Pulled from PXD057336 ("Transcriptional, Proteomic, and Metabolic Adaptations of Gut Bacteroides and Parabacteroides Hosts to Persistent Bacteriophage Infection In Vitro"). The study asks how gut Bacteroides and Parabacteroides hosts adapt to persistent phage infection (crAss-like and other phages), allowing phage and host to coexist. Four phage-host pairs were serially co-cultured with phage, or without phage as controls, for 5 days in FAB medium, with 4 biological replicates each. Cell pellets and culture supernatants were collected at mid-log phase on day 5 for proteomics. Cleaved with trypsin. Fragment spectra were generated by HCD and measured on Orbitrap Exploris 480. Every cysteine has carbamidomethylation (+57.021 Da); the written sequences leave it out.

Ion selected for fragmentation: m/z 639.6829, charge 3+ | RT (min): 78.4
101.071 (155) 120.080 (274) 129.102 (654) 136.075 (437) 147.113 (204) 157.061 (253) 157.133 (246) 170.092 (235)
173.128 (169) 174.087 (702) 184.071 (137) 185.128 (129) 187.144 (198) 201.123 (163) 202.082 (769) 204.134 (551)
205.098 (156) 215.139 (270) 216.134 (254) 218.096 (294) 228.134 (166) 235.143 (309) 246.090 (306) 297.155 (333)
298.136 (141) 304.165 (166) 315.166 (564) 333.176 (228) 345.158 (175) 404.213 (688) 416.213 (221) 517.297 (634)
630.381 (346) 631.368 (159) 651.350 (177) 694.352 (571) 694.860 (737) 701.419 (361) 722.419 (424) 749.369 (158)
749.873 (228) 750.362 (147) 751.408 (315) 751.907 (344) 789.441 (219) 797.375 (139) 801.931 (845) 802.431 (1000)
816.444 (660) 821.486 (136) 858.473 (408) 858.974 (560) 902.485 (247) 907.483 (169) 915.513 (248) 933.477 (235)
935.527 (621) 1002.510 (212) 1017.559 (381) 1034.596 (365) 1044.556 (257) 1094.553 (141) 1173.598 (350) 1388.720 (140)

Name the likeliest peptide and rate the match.
NSLTLSKEEVDALIAEGK (90%)

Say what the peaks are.
129.102  y1-H2O
147.113  y1
157.133  int(AL-CO)
173.128  int(SL-CO)
174.087  a2
184.071  b2-H2O
185.128  int(AL)
187.144  int(LT-CO)
201.123  int(SL)
202.082  b2
204.134  y2
215.139  int(LT)
216.134  int(SK)
297.155  b3-H2O
298.136  b3-NH3
315.166  b3
333.176  y3
404.213  y4
416.213  b4
517.297  y5
630.381  y6
651.350  y12^2
694.860  y13^2
701.419  y7
751.408  y14^2
751.907  y14^2 isotope
801.931  y15^2
802.431  y15^2 isotope
816.444  y8
858.473  y16^2
858.974  y16^2 isotope
915.513  y9
1002.510  b9
1044.556  y10
1173.598  y11
1388.720  y13
Further peaks fit a co-eluting peptide: NMVNVGYLITR, charge 2, m/z 640.35; its peaks: b2 246.090, b3 345.158, y6 722.419, y7 821.486, y8 935.527, y9 1034.596